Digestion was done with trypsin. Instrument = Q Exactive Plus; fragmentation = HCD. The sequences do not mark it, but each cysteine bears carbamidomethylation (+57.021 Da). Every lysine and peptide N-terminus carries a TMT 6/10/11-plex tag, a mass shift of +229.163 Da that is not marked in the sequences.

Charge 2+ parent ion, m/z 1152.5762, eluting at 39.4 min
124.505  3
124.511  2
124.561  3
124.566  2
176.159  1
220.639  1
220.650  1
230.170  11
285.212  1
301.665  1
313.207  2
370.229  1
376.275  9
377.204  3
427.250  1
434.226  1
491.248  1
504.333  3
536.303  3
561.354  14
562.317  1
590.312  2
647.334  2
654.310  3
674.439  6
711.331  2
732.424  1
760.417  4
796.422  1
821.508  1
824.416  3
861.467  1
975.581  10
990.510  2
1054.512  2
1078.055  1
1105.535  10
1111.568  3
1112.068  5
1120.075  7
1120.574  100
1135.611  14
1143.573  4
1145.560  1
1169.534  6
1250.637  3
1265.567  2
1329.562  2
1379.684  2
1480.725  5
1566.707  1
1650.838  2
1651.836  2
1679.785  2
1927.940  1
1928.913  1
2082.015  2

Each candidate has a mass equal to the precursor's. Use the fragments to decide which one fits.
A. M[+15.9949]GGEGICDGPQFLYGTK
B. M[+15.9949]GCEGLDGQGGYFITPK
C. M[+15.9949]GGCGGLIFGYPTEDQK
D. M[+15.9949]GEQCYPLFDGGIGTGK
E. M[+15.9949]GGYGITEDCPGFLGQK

It is E, M[+15.9949]GGYGITEDCPGFLGQK. Looking at matched b and y ions, we get 5 for A, 4 for B, 6 for C, 4 for D and 21 for E.

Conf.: 99%
Peak identities:
tag ion: 230.170
b2-64: 370.229
y1: 376.275
b1: 377.204
b3-64: 427.250
b2: 434.226
b3: 491.248
y2: 504.333
y3: 561.354
b4-64: 590.312
b5-64: 647.334
b4: 654.310
y4: 674.439
b5: 711.331
b6-64: 760.417
a6: 796.422
y5: 821.508
b6: 824.416
b7-64: 861.467
y7: 975.581
b8-64: 990.510
b8: 1054.512
b9-64: 1105.535
precursor-64^2+: 1120.574
y8: 1135.611
precursor-18^2+: 1143.573
b9: 1169.534
y9: 1250.637
b10-64: 1265.567
b10: 1329.562
y10: 1379.684
y11: 1480.725
b13-64: 1566.707
y13: 1650.838
y13 isotope: 1651.836
b14-64: 1679.785
y16: 1927.940